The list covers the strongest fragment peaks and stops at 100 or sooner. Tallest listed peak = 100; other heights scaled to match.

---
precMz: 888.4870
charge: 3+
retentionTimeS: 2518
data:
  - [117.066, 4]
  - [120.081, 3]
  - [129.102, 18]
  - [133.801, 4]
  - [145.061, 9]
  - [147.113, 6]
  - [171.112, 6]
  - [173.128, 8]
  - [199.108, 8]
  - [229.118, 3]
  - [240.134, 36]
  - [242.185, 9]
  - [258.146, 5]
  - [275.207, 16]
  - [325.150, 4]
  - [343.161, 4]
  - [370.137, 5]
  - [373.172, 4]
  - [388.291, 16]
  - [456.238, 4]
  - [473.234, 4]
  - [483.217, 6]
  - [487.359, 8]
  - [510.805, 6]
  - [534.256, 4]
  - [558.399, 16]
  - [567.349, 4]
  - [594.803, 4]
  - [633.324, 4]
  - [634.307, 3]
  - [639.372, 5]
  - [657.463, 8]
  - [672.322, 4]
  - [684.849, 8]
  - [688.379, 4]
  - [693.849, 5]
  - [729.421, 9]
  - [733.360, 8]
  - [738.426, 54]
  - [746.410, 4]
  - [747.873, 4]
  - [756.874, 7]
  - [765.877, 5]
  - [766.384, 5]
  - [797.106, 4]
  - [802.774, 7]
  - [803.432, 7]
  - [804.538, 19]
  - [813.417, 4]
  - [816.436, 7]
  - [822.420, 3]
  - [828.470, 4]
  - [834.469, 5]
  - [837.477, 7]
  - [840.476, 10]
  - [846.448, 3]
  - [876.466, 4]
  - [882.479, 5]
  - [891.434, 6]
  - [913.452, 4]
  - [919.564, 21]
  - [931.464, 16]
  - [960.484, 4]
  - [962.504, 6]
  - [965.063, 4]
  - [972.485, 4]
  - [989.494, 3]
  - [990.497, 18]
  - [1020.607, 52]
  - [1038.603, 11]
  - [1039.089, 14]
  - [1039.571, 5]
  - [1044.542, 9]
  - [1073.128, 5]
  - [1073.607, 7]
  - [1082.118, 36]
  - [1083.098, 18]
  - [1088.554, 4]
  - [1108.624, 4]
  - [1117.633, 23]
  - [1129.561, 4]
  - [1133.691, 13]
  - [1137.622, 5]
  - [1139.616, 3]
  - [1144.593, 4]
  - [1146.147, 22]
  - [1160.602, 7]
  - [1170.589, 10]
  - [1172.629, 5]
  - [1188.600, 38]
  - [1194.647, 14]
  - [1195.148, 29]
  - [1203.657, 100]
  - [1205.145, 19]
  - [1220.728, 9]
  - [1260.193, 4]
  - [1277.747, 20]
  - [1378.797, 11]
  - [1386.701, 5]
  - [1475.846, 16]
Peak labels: 147.11 (y1), 275.21 (y2), 388.29 (y3), 487.36 (y4), 558.40 (y5), 657.46 (y6), 804.54 (y7), 919.56 (y8), 1020.61 (y9), 510.81 (y9++), 1133.69 (y10), 567.35 (y10++), 1220.73 (y11), 1277.75 (y12), 639.37 (y12++), 1378.80 (y13), 1475.85 (y14), 738.43 (y14++), 837.48 (y16++), 965.06 (y18++), 1038.60 (y19++), 1082.12 (y20++), 1117.63 (y21++), 1146.15 (y22++), 1203.66 (y23++), 802.77 (y23+++), 1260.19 (y24++), 145.06 (b2), 258.15 (b3), 373.17 (b4), 891.43 (b9), 990.50 (b10), 1188.60 (b12), 594.80 (b12++), 1386.70 (b14), 693.85 (b14++), 765.88 (b16++), 822.42 (b17++), 129.10 (y1-H2O), 729.42 (y14-H2O++), 828.47 (y16-H2O++), 1073.61 (y20-NH3++), 1108.62 (y21-H2O++), 1137.62 (y22-NH3++), 1194.65 (y23-H2O++), 1195.15 (y23-NH3++), 240.13 (b3-H2O), 483.22 (b6-H2O), 972.49 (b10-H2O), 1170.59 (b12-H2O), 684.85 (b14-H2O++), 756.87 (b16-H2O++), 813.42 (b17-H2O++), 1129.56 (b23-H2O++), 117.07 (a2), 962.50 (a10), 1160.60 (a12), 882.48 (p-H2O+++), 171.11 (internal VA), 199.11 (internal PT), 229.12 (internal LN[Deamidated]), 242.19 (internal LK), 343.16 (internal PTGS), 120.08 (immonium F), 766.38 (b16++ 13C)
Possible sequences:
#1 GSLN[Deamidated]GASFRVPTPTGSLTDFVAVLKK 0.99
Modified residues: deamidation on N4
Molecular formula: C120H195N31O37
Theoretical neutral mass: 2662.4330 Da
Intensity explained: 79%
Cleavages seen: 23 of 25
Neutral mass: 2662.439 Da
Residues whose order the peaks leave open: G1-S2, P11-T12

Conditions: The sample is from Akkermansia muciniphila ATCC BAA-835. Digestion: trypsin. Fragmentation by HCD; spectra measured on Orbitrap Exploris 480.